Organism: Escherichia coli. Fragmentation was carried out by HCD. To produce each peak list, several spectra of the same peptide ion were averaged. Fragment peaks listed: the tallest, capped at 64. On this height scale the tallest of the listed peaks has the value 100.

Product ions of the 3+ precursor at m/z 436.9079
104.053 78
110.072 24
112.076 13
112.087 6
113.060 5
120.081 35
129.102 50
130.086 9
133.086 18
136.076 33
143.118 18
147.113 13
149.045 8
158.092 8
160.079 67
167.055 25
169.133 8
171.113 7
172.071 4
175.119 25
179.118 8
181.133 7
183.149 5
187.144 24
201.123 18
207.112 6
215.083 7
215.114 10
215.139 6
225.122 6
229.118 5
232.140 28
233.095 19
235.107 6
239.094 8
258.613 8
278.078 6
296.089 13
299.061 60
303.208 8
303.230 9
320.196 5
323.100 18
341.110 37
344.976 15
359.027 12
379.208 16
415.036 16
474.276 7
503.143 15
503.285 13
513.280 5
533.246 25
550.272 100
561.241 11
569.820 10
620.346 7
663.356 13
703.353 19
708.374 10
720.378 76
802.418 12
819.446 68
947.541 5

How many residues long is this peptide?
Peptide length = 12 residues.

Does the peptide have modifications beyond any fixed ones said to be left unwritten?
Modified: yes (oxidation on M1).

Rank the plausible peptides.
M[Oxidation]TIKVGINGFGR [99%]

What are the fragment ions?
M immonium: 104.053
R-NH3 immonium: 112.087
F immonium: 120.081
int GI-CO: 143.118
y1-NH3: 158.092
int GI: 171.113
int NG: 172.071
y1: 175.119
int TI-CO: 187.144
y2-NH3: 215.114
int TI: 215.139
y2: 232.140
y3: 379.208
y9²⁺: 474.276
y5-NH3: 533.246
y5: 550.272
y6: 663.356
y7-NH3: 703.353
y7: 720.378
y8-NH3: 802.418
y8: 819.446
y9: 947.541

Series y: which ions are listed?
y1, y2, y3, y5, y6, y7, y8 and y9.

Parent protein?
Glyceraldehyde-3-phosphate dehydrogenase A (gapA, P0A9B2), residues 1 to 12.

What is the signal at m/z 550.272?
The ion y5 gives the peak at m/z 550.272; it corresponds to the last 5 residues (NGFGR), charge 1+.

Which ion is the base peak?
It is y5 at m/z 550.272: the last 5 residues (NGFGR), charge 1+.